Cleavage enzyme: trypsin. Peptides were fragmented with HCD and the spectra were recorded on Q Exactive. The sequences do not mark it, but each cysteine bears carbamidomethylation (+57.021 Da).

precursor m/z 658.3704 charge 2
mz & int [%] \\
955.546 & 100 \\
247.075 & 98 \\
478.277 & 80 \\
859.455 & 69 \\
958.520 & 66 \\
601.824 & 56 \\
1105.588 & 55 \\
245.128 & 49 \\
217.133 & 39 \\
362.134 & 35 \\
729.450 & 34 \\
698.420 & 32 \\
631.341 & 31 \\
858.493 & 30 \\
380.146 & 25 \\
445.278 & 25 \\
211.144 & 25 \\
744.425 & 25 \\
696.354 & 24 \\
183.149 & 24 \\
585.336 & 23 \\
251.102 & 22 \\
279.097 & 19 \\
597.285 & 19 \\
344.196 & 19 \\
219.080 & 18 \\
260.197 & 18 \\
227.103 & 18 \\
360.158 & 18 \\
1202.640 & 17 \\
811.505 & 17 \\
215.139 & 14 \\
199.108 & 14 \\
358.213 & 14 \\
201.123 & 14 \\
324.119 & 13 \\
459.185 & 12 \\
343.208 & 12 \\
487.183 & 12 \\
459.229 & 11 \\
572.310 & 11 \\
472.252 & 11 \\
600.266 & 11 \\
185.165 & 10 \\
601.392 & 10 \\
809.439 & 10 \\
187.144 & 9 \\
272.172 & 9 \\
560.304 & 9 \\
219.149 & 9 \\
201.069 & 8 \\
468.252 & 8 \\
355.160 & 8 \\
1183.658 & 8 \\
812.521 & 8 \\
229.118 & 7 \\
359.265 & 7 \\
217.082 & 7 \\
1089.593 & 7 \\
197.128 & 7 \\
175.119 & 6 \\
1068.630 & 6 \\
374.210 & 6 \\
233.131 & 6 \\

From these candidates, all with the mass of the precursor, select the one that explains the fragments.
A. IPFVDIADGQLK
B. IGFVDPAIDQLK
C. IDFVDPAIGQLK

Candidate A: IPFVDIADGQLK. How many b and y ions match? 13 for A, 3 for B and 5 for C.

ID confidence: 0.90
Peak identities: 260.197 [y2], 445.278 [y4], 560.304 [y5], 631.341 [y6], 744.425 [y7], 859.455 [y8], 958.520 [y9], 1105.588 [y10], 1202.640 [y11], 601.824 [y11 2+], 211.144 [b2], 358.213 [b3], 572.310 [b5], 183.149 [a2], 344.196 [int. PFV]